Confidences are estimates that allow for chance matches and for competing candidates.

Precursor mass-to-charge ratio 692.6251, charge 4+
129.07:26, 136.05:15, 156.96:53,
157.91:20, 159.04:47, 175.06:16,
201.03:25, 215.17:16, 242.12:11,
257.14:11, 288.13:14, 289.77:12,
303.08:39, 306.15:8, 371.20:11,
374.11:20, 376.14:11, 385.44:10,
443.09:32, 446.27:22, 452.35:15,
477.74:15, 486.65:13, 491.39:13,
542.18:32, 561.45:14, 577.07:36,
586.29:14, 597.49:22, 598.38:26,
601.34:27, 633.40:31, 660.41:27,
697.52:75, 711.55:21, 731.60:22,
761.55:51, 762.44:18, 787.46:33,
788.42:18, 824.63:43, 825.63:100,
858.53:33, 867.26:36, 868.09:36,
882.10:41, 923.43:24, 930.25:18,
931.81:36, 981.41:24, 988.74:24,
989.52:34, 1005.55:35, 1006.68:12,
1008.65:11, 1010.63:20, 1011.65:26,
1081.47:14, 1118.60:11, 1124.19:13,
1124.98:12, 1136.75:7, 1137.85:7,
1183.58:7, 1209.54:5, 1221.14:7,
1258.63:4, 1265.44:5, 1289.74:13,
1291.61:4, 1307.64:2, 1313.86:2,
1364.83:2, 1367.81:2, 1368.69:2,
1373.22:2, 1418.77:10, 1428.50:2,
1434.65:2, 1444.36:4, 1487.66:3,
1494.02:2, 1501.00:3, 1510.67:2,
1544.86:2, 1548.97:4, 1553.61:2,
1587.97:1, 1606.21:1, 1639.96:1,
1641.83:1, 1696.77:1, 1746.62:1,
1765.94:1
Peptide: RPGTTTPARVDLQQQIMTIVDELGK (confidence 99%)
Elemental formula: C118H203N35O39S
Calculated mass: 2766.4698 Da
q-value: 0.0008
Fragment matches: a1 or y1-H2O 129.07 | y3++ 159.04 | b5++ 257.14 | y4 446.27 | y5 561.45 | b11++ 577.07 | a6 586.29 | b12++ 633.40 | y6 660.41 | b13++ 697.52 | b7 711.55 | b14++ 761.55 | b15++ 825.63 | b16++ 882.10 | y9 1005.55 | y9 13C 1006.68 | y10 1118.60

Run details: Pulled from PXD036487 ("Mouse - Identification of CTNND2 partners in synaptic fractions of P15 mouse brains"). The sample originates from Mus musculus. The study seeks binding partners of the synaptic protein CTNND2 (delta-catenin) in developing synapses. Synaptic membrane fractions from postnatal day 15 mouse brains were immunoprecipitated with an anti-CTNND2 antibody or control rabbit IgG, and the bound proteins were identified by LC-MS/MS. Recorded for this sample: strain: Swiss; material: brain synaptic membrane fraction; time: postnatal day 15. Digest: trypsin. These are HCD spectra acquired on Orbitrap Fusion. Low-resolution MS/MS; allow 0.5 m/z on fragment masses.